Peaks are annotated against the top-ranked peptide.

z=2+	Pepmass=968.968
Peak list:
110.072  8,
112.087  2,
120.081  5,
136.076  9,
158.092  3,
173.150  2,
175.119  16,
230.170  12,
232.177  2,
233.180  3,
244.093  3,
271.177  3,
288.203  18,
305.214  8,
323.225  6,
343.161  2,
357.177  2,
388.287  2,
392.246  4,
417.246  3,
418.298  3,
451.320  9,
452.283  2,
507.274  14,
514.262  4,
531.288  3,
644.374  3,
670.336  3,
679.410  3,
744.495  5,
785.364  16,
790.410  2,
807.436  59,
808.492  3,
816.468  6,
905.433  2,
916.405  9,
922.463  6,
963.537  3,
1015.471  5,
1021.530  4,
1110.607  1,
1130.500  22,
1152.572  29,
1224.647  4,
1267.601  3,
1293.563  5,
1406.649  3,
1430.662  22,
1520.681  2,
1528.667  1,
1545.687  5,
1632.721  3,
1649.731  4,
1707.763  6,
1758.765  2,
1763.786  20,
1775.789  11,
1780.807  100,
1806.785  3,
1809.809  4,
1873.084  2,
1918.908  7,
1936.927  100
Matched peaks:
| m/z | ion |
|---|---|
| 112.087 | imm R-NH3 |
| 136.076 | imm Y |
| 158.092 | y1-NH3+ |
| 175.119 | y1+ |
| 244.093 | internal NE |
| 271.177 | y2-NH3+ |
| 288.203 | y2+ |
| 305.214 | cleaved tag |
| 357.177 | internal LNE |
| 392.246 | b1+ |
| 417.246 | y3+ |
| 507.274 | b2+ |
| 514.262 | y4-NH3+ |
| 531.288 | y4+ |
| 644.374 | y5+ |
| 670.336 | b3+ |
| 785.364 | b4+ |
| 790.410 | y6-NH3+ |
| 807.436 | y6+ |
| 905.433 | y7-NH3+ |
| 916.405 | b5+ |
| 922.463 | y7+ |
| 1015.471 | b6+ |
| 1021.530 | y8+ |
| 1130.500 | b7+ |
| 1152.572 | y9+ |
| 1267.601 | y10+ |
| 1293.563 | b8+ |
| 1406.649 | b9+ |
| 1430.662 | y11+ |
| 1520.681 | b10+ |
| 1528.667 | y12-NH3+ |
| 1545.687 | y12+ |
| 1632.721 | b11-NH3+ |
| 1649.731 | b11+ |
| 1936.927 | parent+ |
Best match: (tmtpro)-SDYDMVDYLNELR
Posterior probability: 99%
Molecular formula: C78[13C]7H130N18[15N]2O29S
Theoretical neutral mass: 1935.9209 Da
Share of listed intensity explained: 63%
Source protein: Importin subunit beta-1 (KPNB1, A0A9F2NQH5)
Protein positions: 750-762
Protein's organism: Python bivittatus
Precursor neutral mass: 1935.921 Da

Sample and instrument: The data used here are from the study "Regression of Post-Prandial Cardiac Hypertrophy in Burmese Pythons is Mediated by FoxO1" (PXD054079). The sample was sourced from Python bivittatus. Ventricle lysed in SDS buffer, reduced/alkylated, SP3 digestion with Lys-C/trypsin, TMTpro 16-plex labelling, high-pH reversed-phase fractionation into 12 fractions, nano C18 LC on Q Exactive HF-X, HCD MS2 data-dependent top-15. Sample details: material: heart ventricle tissue; mixed: pooled feeding timepoints (TMT multiplex). The proteins had been digested by trypsin. Acquired on Q Exactive HF-X. Fragment peaks have been charge-reduced to 1+ wherever their charge could be determined.